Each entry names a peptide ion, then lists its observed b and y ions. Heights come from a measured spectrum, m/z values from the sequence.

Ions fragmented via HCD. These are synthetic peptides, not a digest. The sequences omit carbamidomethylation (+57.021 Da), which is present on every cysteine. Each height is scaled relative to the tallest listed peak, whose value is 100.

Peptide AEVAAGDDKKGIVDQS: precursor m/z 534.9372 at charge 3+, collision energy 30
106.050 7 y1
201.087 100 b2
234.108 12 y2
300.155 19 b3
349.135 6 y3
371.193 5 b4
495.267 2 y9++
581.291 8 y11++
616.810 34 y12++
652.328 78 y13++
701.862 98 y14++
746.404 3 y7
766.384 10 y15++
1161.575 3 y11

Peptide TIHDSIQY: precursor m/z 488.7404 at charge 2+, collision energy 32
182.081 100 y1
215.139 3 b2
277.632 4 b5++
310.140 6 y2
352.198 31 b3
467.225 32 b4
554.257 90 b5
667.341 34 b6
795.400 20 b7

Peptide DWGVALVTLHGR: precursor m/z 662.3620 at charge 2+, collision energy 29
175.119 6 y1
232.140 9 y2
302.114 24 b2
359.135 59 b3
369.199 11 y3
398.245 3 y7++
433.764 7 y8++
458.203 15 b4
482.283 9 y4
483.298 5 y9++
511.809 16 y10++
529.241 16 b5
583.331 37 y5
604.849 6 y11++
642.325 10 b6
682.399 41 y6
741.393 3 b7
795.484 42 y7
866.521 100 y8
965.589 8 y9
1022.611 44 y10
1092.584 1 b10